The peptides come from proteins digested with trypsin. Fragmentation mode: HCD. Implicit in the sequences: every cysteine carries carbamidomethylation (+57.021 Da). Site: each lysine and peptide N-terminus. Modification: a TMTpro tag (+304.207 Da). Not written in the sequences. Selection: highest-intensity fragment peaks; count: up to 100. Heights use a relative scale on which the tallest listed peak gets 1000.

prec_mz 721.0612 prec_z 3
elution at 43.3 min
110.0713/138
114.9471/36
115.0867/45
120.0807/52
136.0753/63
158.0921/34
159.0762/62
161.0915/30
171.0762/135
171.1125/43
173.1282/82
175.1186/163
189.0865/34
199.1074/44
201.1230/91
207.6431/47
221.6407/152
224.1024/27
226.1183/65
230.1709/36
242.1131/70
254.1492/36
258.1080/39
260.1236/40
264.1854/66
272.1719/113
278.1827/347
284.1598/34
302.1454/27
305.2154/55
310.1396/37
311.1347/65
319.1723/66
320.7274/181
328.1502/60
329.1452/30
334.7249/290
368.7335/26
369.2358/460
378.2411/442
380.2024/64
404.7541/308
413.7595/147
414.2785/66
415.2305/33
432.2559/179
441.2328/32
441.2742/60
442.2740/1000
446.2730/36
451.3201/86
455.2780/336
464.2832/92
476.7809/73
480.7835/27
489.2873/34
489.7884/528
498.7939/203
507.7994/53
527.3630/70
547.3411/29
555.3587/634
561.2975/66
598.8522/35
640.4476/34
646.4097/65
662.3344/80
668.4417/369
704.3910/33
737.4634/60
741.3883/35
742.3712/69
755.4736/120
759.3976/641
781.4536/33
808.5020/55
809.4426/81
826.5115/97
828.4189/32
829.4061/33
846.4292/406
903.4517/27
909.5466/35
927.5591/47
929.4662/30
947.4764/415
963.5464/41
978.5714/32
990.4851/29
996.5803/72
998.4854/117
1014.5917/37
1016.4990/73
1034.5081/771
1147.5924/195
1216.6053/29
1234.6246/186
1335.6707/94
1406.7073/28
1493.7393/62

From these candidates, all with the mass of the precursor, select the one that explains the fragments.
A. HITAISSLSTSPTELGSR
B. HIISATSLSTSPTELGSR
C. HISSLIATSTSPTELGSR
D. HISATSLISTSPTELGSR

Result: B, HIISATSLSTSPTELGSR. b and y ions matched in the spectrum: 20 for A, 28 for B, 14 for C and 17 for D.

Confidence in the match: 0.90
Marked peaks: 110.0713 (Imm-H), 158.0921 (y(1)-NH3), 159.0762 (internal SA), 161.0915 (internal TS-CO), 171.0762 (internal TS-H2O), 171.1125 (internal LG), 173.1282 (internal IS-CO), 175.1186 (y(1)), 189.0865 (internal TS), 199.1074 (internal PT), 201.1230 (internal IS), 221.6407 (b(1)++), 242.1131 (internal SAT-H2O), 260.1236 (internal SAT), 278.1827 (b(2)++), 302.1454 (y(3)-NH3), 305.2154 (cleaved tag), 310.1396 (internal PTE-H2O), 319.1723 (y(3)), 328.1502 (internal PTE), 334.7249 (b(3)++), 369.2358 (b(4)-H2O++), 378.2411 (b(4)++), 380.2024 (y(7)++), 404.7541 (b(5)-H2O++), 413.7595 (b(5)++), 414.2785 (a(1)), 415.2305 (y(4)-NH3), 432.2559 (y(4)), 441.2328 (internal PTEL), 442.2740 (b(1)), 455.2780 (b(6)-H2O++), 464.2832 (b(6)++), 498.7939 (b(7)-H2O++), 507.7994 (b(7)++), 527.3630 (a(2)), 555.3587 (b(2)), 561.2975 (y(5)), 598.8522 (b(9)-H2O++), 640.4476 (a(3)), 668.4417 (b(3)), 737.4634 (b(4)-H2O), 741.3883 (y(7)-H2O), 742.3712 (y(7)-NH3), 755.4736 (b(4)), 759.3976 (y(7)), 808.5020 (b(5)-H2O), 826.5115 (b(5)), 828.4189 (y(8)-H2O), 829.4061 (y(8)-NH3), 846.4292 (y(8)), 909.5466 (b(6)-H2O), 927.5591 (b(6)), 929.4662 (y(9)-H2O), 947.4764 (y(9)), 996.5803 (b(7)-H2O), 1014.5917 (b(7)), 1016.4990 (y(10)-H2O), 1034.5081 (y(10)), 1147.5924 (y(11)), 1216.6053 (y(12)-H2O), 1234.6246 (y(12)), 1335.6707 (y(13)), 1406.7073 (y(14)), 1493.7393 (y(15))